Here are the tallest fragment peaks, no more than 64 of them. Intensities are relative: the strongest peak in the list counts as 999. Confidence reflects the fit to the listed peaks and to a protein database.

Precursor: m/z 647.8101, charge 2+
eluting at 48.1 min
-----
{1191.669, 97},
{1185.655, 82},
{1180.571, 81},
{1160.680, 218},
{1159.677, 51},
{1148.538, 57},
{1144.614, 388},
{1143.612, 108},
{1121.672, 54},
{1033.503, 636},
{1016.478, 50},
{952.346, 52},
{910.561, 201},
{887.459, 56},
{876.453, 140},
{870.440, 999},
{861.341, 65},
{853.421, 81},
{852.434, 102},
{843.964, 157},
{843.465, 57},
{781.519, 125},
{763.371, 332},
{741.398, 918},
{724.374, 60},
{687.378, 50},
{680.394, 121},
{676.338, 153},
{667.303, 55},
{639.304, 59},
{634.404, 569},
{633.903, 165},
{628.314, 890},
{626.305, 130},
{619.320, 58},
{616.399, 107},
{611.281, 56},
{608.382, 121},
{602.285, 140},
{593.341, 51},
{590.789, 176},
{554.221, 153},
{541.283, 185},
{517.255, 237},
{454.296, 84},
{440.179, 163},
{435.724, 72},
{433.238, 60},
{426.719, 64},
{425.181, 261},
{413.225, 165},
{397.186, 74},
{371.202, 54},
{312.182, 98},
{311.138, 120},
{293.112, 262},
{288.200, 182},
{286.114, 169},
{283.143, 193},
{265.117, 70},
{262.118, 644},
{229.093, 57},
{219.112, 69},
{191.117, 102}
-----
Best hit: (+43.01)-AFYELSQTHR
Conf.: high
PTMs: carbamylation on the N-terminus
Calculated monoisotopic mass: 1293.6102 Da
Mass error: -3.5 ppm
Bonds covered: 7 of 9
Source protein: PRKCA-binding protein (PICK1, Q9NRD5)
Residues whose order the peaks leave open: T8-R10
Fragment ions:
-----
{1191.669, 97} [none],
{1185.655, 82} [none],
{1180.571, 81} [y9],
{1160.680, 218} [none],
{1159.677, 51} [none],
{1148.538, 57} [none],
{1144.614, 388} [none],
{1143.612, 108} [none],
{1121.672, 54} [none],
{1033.503, 636} [y8],
{1016.478, 50} [y8-NH3],
{952.346, 52} [none],
{910.561, 201} [none],
{887.459, 56} [none],
{876.453, 140} [none],
{870.440, 999} [y7],
{861.341, 65} [none],
{853.421, 81} [y7-NH3],
{852.434, 102} [y7-H2O],
{843.964, 157} [none],
{843.465, 57} [none],
{781.519, 125} [none],
{763.371, 332} [none],
{741.398, 918} [y6],
{724.374, 60} [y6-NH3],
{687.378, 50} [none],
{680.394, 121} [none],
{676.338, 153} [none],
{667.303, 55} [b5],
{639.304, 59} [none],
{634.404, 569} [none],
{633.903, 165} [none],
{628.314, 890} [y5],
{626.305, 130} [none],
{619.320, 58} [none],
{616.399, 107} [none],
{611.281, 56} [none],
{608.382, 121} [none],
{602.285, 140} [none],
{593.341, 51} [none],
{590.789, 176} [y9²⁺],
{554.221, 153} [b4],
{541.283, 185} [y4],
{517.255, 237} [y8²⁺],
{454.296, 84} [none],
{440.179, 163} [int FYE],
{435.724, 72} [y7²⁺],
{433.238, 60} [none],
{426.719, 64} [y7-H2O²⁺],
{425.181, 261} [b3],
{413.225, 165} [y3],
{397.186, 74} [a3],
{371.202, 54} [y6²⁺],
{312.182, 98} [none],
{311.138, 120} [int FY],
{293.112, 262} [int YE],
{288.200, 182} [none],
{286.114, 169} [none],
{283.143, 193} [int FY-CO],
{265.117, 70} [int YE-CO],
{262.118, 644} [b2],
{229.093, 57} [none],
{219.112, 69} [none],
{191.117, 102} [none]
-----

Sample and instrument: Organism(s): Homo sapiens. Conditions of this sample: strain: BT-474; material: cultured breast cancer cells; extract: full proteome, hydrophilic strong anion exchange fractionation; fraction: 9. Cleavage enzyme: trypsin. Precursors were fragmented using HCD.